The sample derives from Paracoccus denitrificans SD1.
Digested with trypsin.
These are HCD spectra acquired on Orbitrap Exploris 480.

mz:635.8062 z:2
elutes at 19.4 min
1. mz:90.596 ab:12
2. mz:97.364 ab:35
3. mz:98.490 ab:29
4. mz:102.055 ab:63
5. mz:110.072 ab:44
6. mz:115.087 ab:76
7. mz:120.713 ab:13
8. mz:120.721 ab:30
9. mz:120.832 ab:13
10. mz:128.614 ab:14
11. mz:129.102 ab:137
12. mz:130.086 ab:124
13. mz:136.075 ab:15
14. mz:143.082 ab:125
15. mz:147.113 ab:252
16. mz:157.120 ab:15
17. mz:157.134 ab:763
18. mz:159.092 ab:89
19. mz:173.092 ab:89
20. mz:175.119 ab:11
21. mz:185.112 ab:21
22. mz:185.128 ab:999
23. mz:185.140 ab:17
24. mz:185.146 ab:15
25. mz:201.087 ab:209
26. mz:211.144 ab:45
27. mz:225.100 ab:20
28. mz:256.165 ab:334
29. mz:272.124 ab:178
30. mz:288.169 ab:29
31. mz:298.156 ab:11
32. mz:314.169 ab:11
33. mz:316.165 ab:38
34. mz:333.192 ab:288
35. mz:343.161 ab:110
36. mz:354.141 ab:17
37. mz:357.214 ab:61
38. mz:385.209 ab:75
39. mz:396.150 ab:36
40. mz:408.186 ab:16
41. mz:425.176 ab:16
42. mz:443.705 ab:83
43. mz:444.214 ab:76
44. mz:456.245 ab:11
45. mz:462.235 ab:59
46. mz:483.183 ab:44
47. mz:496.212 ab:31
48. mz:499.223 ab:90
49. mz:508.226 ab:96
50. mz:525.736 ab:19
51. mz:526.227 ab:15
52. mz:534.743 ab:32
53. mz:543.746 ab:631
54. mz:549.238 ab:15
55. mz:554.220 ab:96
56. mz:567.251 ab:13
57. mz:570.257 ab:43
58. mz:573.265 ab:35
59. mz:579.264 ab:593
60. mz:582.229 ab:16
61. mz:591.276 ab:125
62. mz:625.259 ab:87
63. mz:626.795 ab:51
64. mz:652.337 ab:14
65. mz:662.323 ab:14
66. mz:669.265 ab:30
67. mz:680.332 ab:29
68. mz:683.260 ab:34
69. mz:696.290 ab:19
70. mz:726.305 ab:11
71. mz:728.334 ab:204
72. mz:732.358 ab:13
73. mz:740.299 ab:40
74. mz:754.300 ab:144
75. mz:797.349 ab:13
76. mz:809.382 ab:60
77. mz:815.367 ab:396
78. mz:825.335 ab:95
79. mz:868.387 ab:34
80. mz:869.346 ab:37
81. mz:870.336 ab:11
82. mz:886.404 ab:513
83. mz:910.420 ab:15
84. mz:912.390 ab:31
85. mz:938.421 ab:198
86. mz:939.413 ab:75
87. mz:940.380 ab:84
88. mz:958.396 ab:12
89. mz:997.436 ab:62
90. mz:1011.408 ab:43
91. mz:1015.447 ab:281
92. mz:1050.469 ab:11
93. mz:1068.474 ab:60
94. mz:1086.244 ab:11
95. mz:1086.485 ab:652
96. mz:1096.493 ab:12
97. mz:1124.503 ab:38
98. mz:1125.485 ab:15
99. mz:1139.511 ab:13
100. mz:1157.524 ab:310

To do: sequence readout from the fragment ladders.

In neutral form, the 2+ precursor at m/z 635.8062 has a mass of 1269.598 Da.

y series, C-terminal residue first, counted from water plus a proton (19.018):
y1 147.113: +128.095 = K
y2 333.192: +186.079 = W
y3 462.235: +129.043 = E
y4 591.276: +129.041 = E
y5 728.334: +137.058 = H
y6 815.367: +87.033 = S
y7 886.404: +71.037 = A
y8 1015.447: +129.043 = E
y9 1086.485: +71.038 = A
y10 1157.524: +71.039 = A
Remainder from the last y ion to MH+: 113.08 = L/I

b ladder as read from the N-terminus, with a proton (1.007) as the base:
b2 185.128: +184.121 = a mass that would fit A + L/I
b3 256.165: +71.037 = A
b4 385.209: +129.044 = E
b5 456.245: +71.036 = A
b7 680.332: +224.087 = a mass that would fit H + S
b8 809.382: +129.050 = E
b9 938.421: +129.039 = E
b10 1124.503: +186.082 = W
(MH+ - H2O) less the final b ion: 128.09 = K

The peptide comes out as IAAEASHEEWK, calculated mass 1269.599 Da. These steps cannot tell L from I.

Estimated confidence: high, 99%
Peak identities:
102.055 Imm-E
110.072 Imm-H
115.087 int. AA-CO
129.102 y1-H2O
130.086 y1-NH3
143.082 int. AA
147.113 y1
157.134 a2
159.092 Imm-W
173.092 int. AE-CO
185.128 b2
201.087 int. AE
225.100 int. SH
256.165 b3
272.124 int. AAE
316.165 y2-NH3
333.192 y2
343.161 int. AAEA
354.141 int. SHE
357.214 a4
385.209 b4
396.150 int. HEE
408.186 y6 2+
425.176 int. EASH
443.705 y7 2+
456.245 b5
462.235 y3
483.183 int. SHEE
499.223 y8-H2O 2+
508.226 y8 2+
534.743 y9-H2O 2+
543.746 y9 2+
570.257 y10-H2O 2+
573.265 y4-H2O
579.264 y10 2+
582.229 int. HEEW
591.276 y4
626.795 prec-H2O 2+
652.337 a7
662.323 b7-H2O
680.332 b7
728.334 y5
809.382 b8
815.367 y6
868.387 y7-H2O
886.404 y7
910.420 a9
938.421 b9
997.436 y8-H2O
1015.447 y8
1068.474 y9-H2O
1086.485 y9
1124.503 b10
1139.511 y10-H2O
1157.524 y10